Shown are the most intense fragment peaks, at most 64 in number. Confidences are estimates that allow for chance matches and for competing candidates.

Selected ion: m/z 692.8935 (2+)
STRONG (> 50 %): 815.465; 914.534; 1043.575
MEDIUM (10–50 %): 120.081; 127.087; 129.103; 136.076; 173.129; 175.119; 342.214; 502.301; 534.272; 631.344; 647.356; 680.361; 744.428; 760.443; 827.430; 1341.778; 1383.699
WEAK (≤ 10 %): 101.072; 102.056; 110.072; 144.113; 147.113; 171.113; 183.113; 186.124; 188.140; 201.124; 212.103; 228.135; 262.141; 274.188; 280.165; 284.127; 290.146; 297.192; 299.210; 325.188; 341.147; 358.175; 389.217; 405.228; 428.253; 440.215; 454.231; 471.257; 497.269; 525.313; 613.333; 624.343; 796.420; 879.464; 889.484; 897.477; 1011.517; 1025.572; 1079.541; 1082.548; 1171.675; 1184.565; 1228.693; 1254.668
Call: LGK(carb)EVALELVDR
Confidence: 80%
Competing matches: (carb)-LGKEVALELVDR (confidence 10%)
Fragment annotation, taking the likeliest candidate:
m/z 175.119: y(1) +R
m/z 290.146: y(2) +D
m/z 389.217: y(3) +V
m/z 502.301: y(4) +L
m/z 631.344: y(5) +E
m/z 744.428: y(6) +L
m/z 815.465: y(7) +A
m/z 914.534: y(8) +V
m/z 1043.575: y(9) +E
m/z 171.113: b(2) +LG
m/z 342.214: b(3) +K(carb)
m/z 471.257: b(4) +E
m/z 613.333: y(5)-H2O
m/z 1025.572: y(9)-H2O
m/z 1254.668: y(11)-NH3
m/z 325.188: b(3)-NH3
m/z 454.231: b(4)-NH3
m/z 624.343: b(6)-NH3
m/z 358.175: GK(carb)E internal
m/z 102.056: imm(E)

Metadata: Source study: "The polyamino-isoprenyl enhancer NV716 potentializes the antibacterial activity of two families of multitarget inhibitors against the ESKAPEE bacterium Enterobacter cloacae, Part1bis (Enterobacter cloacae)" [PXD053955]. Sample species: Enterobacter cloacae. Sample conditions: strain: ATCC 23355; material: cell lysate; extract: streptavidin enrichment of click-labelled proteins. For digestion, trypsin was used. Spectra were acquired on Q Exactive Plus. The software merged each recognised isotope cluster into one peak at charge 1.